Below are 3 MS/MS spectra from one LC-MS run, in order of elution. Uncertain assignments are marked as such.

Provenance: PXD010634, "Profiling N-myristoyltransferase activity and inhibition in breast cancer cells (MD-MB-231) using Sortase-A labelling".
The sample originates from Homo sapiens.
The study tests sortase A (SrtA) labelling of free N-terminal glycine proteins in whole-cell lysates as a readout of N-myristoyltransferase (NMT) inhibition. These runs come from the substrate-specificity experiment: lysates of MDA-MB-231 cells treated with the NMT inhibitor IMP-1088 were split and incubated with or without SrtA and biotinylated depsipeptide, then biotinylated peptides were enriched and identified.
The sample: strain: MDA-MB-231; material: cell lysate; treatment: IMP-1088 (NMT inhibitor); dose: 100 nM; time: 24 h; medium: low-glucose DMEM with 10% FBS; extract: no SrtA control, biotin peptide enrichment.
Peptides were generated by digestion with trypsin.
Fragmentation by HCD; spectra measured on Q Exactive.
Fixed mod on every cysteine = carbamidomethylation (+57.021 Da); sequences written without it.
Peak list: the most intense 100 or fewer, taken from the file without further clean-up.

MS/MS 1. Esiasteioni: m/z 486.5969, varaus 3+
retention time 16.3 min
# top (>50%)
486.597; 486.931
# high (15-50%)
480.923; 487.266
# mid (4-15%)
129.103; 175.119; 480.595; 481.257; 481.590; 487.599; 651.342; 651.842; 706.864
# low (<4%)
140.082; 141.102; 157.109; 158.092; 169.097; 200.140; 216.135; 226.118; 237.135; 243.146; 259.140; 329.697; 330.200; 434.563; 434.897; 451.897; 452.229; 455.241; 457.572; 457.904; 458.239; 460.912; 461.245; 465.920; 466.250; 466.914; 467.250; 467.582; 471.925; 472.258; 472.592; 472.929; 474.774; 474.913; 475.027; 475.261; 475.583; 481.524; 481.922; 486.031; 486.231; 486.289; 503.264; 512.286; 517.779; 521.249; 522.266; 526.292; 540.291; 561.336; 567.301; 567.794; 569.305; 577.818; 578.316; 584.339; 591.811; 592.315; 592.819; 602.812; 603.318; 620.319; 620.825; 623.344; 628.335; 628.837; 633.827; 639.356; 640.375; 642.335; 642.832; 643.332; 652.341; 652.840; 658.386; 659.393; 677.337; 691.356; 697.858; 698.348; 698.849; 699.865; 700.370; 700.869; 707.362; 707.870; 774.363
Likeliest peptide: RPAQSVNR[Dimethyl]GGMTR (85%)
Precursor mass error: +0.5 ppm
Marked peaks:
- 486.597: parent^3
- 486.931: parent^3+i
- 487.266: parent^3+2i
- 480.923: parent-17^3
- 481.257: parent-17^3+i
- 651.342: y12^2
- 487.599: parent^3+3i
- 651.842: y12^2+i
- 481.590: parent-17^3+2i
- 480.595: parent-18^3
- 175.119: y1
- 157.109: y1-18
- 652.341: y12^2+2i
- 642.335: b12^2
- 642.832: b12^2+i
- 521.249: y5
- 602.812: y11^2
- 158.092: y1-17
- 591.811: b11^2
- 643.332: b12^2+2i
- 633.827: b12-17^2
- 603.318: y11^2+i
- 592.315: b11^2+i
- 434.897: y12^3+i
- 567.301: y10^2
- 540.291: b5
- 259.140: y2-17
- 639.356: b6
- 503.264: y9^2
- 434.563: y12^3
- 526.292: b10^2
- 481.922: parent-17^3+3i
- 652.840: y12^2+3i
- 141.102: int. PA-28
- 169.097: int. PA
- 517.779: b10-17^2
- 592.819: b11^2+2i
- 237.135: b2-17

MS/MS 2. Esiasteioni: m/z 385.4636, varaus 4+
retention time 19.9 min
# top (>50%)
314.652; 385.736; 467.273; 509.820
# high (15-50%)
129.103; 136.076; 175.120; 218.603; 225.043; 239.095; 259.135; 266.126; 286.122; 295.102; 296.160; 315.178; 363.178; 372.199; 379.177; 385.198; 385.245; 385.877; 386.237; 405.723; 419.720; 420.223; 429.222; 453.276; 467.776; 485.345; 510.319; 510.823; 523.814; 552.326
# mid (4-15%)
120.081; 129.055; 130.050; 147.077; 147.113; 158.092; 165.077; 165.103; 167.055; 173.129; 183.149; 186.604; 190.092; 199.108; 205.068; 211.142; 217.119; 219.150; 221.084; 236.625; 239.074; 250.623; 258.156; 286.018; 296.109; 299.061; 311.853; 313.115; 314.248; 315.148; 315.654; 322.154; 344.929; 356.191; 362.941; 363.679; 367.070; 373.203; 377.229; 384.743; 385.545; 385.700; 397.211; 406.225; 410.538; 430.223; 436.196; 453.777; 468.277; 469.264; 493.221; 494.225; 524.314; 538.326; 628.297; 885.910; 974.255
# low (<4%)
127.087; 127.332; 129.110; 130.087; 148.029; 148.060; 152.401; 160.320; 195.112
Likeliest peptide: LR[Dimethyl]GPGGPRGGLGGGM[Oxidation]R (20%) or LRGPGGPR[Dimethyl]GGLGGGM[Oxidation]R (20%)
Marked peaks (first sequence):
- 467.273: b10^2
- 429.222: y5-64
- 467.776: b10^2+i
- 523.814: b11^2
- 218.603: y4^2
- 315.178: y3-64
- 379.177: y3
- 175.120: y1
- 372.199: y4-64
- 552.326: b12^2
- 158.092: y1-17
- 493.221: y5
- 322.154: y2
- 436.196: y4
- 190.092: y3^2
- 468.277: b10^2+2i
- 258.156: y2-64
- 524.314: b11^2+i
- 311.853: b10^3
- 430.223: y5-64+i
- 373.203: y4-64+i
- 186.604: y4-64^2

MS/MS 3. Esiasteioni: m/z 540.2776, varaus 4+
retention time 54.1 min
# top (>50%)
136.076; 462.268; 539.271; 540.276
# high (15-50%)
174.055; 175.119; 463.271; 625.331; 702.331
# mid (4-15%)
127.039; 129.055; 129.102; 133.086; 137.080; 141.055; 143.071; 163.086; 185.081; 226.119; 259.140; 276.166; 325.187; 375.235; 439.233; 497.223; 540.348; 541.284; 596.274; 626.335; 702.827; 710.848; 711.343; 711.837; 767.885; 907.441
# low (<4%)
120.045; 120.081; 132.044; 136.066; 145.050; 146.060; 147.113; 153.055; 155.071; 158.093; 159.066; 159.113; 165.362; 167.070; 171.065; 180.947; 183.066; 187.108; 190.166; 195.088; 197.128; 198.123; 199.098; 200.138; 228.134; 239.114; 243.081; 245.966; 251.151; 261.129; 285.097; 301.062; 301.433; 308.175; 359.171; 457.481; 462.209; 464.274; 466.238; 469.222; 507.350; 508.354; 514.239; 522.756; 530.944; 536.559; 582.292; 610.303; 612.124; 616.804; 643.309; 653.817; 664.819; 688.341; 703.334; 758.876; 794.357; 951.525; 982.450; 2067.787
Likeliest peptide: W[Trp->Kynurenin]SVHIAM[Oxidation]HPQVNIYSVTR (90%)
Precursor mass error: +1.1 ppm
Marked peaks:
- 462.268: y4
- 136.076: Y immonium
- 540.276: parent^4
- 625.331: y5
- 463.271: y4+i
- 702.331: b12-17^2
- 175.119: y1
- 276.166: y2
- 702.827: b12-17^2+i
- 375.235: y3
- 711.343: b12^2+i
- 710.848: b12^2
- 259.140: y2-17
- 626.335: y5+i
- 226.119: int. PQ
- 439.233: int. PQVN
- 137.080: Y immonium+i
- 163.086: a1
- 325.187: int. PQV
- 159.113: int. SV-28
- 464.274: y4+2i
- 653.817: b11^2
- 703.334: b12-17^2+2i
- 951.525: y8
- 758.876: b13-17^2
- 158.093: y1-17
- 469.222: int. HIAM[Oxidation]
- 982.450: b8
- 514.239: b4
- 187.108: int. SV
- 198.123: int. PQ-28
- 228.134: int. QV
- 200.138: int. QV-28
- 359.171: b3-18
- 251.151: int. HI